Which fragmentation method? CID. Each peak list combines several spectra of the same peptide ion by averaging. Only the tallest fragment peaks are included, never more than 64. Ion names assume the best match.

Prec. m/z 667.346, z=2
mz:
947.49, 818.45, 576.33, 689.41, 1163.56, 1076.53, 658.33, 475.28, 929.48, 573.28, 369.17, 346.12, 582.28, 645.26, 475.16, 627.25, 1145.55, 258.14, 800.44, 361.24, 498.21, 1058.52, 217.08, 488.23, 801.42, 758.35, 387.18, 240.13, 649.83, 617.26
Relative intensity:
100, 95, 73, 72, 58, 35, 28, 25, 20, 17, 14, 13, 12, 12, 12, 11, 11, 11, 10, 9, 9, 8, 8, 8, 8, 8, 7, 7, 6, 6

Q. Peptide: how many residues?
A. It contains 12 residues.

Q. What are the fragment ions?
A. 361.24: y3, 475.28: y4, 576.33: y5, 689.41: y6, 818.45: y7, 947.49: y8, 1076.53: y9, 1163.56: y10, 582.28: y10^2, 258.14: b3, 387.18: b4, 645.26: b6, 758.35: b7, 800.44: y7-H2O, 801.42: y7-NH3, 929.48: y8-H2O, 1058.52: y9-H2O, 1145.55: y10-H2O, 573.28: y10-H2O^2, 240.13: b3-H2O, 369.17: b4-H2O, 498.21: b5-H2O, 627.25: b6-H2O, 617.26: a6, 658.33: precursor-H2O^2, 217.08: internal SE, 346.12: internal SEE, 475.16: internal SEEE

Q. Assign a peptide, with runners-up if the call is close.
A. {"GLSEEELTNTIK": "very high"}